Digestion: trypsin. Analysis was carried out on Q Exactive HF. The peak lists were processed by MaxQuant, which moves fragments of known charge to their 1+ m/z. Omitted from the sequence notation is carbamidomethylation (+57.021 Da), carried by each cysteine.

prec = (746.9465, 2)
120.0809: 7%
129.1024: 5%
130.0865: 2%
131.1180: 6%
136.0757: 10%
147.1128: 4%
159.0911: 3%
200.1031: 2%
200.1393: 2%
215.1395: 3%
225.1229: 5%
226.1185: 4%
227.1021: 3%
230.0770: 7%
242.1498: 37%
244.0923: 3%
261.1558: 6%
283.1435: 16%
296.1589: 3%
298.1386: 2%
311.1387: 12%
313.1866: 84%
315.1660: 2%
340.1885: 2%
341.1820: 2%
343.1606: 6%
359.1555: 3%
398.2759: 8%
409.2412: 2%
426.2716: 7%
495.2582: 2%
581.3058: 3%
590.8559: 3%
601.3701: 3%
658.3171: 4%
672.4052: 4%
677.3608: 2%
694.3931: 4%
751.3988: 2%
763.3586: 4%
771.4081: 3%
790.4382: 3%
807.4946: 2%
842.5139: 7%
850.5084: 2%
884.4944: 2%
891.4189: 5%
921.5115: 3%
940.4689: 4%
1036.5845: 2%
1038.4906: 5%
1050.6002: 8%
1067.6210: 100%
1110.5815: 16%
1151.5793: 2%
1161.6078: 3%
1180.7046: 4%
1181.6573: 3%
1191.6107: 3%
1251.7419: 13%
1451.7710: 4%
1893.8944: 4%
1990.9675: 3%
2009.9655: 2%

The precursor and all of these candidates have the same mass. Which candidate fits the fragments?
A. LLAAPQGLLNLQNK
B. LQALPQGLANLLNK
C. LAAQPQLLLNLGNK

Final answer: B, LQALPQGLANLLNK. Match counts for b and y ions: 3 for A, 12 for B and 2 for C.

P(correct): 99%
Ions assigned:
| m/z | ion |
|---|---|
| 129.1024 | y1-H2O |
| 130.0865 | y1-NH3 |
| 147.1128 | y1 |
| 200.1031 | int(QA) |
| 225.1229 | b2-NH3 |
| 226.1185 | int(PQ) |
| 242.1498 | b2 |
| 261.1558 | y2 |
| 296.1589 | b3-NH3 |
| 313.1866 | b3 |
| 398.2759 | a4 |
| 409.2412 | b4-NH3 |
| 426.2716 | b4 |
| 581.3058 | int(PQGLAN) |
| 590.8559 | y11^2 |
| 601.3701 | y5 |
| 672.4052 | y6 |
| 842.5139 | y8 |
| 1050.6002 | y10-NH3 |
| 1067.6210 | y10 |
| 1180.7046 | y11 |
| 1251.7419 | y12 |